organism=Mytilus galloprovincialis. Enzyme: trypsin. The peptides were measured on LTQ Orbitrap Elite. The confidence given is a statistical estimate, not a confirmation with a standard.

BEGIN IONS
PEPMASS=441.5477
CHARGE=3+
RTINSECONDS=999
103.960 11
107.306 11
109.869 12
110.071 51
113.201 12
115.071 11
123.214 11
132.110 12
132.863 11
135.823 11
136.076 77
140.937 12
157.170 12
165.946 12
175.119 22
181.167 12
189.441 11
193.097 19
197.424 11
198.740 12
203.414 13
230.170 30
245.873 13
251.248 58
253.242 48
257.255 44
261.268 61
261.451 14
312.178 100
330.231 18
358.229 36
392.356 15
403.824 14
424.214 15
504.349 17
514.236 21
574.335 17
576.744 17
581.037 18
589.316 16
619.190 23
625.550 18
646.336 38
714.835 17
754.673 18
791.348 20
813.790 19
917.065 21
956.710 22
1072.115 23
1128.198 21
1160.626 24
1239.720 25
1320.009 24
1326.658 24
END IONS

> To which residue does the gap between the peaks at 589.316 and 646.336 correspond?
The peaks are 57.020 apart, matching glycine (G) with residue mass 57.021.

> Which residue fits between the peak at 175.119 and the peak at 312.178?
Observed 137.059, residue mass 137.059, matched to histidine (H).

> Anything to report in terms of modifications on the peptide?
Yes, modified as follows: a TMT 6/10/11-plex tag on the N-terminus.

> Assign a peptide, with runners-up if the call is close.
1. (tmt)-QSSGGYSDHR (confidence 0.99)

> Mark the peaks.
312.178  y2
136.076  imm(Y)
110.071  imm(H)
646.336  b5
358.229  b1
230.170  whole tag
175.119  y1
514.236  y4
791.348  y7
330.231  a1
589.316  b4

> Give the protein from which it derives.
Prominin 1 (MGAL_10B018704, A0A8B6E6V6), residues 478 to 487.

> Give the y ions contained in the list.
y1, y2, y4 and y7.